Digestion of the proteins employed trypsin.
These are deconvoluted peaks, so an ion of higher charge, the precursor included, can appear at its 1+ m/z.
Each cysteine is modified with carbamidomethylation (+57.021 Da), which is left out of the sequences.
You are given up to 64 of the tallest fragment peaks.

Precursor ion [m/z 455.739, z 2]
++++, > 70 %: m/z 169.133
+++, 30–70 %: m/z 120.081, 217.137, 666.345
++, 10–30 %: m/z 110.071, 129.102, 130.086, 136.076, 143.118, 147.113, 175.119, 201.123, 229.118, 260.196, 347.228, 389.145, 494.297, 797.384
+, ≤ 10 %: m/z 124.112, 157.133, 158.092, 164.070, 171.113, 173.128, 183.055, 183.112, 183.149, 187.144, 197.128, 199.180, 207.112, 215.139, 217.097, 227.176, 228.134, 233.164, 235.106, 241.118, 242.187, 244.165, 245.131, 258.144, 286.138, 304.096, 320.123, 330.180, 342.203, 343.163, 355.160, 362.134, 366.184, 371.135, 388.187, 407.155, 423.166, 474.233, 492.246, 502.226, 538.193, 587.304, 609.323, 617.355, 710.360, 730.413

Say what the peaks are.
120.081  imm(F)
129.102  y1-H2O
130.086  y1-NH3
147.113  y1
217.137  a2
242.187  y2-H2O
245.131  b2
260.196  y2
304.096  int MGD
320.123  int GDF
347.228  y3
407.155  int GDFS
494.297  y4
609.323  y5
666.345  y6
797.384  y7

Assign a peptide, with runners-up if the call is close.
LMGDFSLK
Match confidence: 99%

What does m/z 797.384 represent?
m/z 797.384: y7, the last 7 residues (MGDFSLK), charge 1+.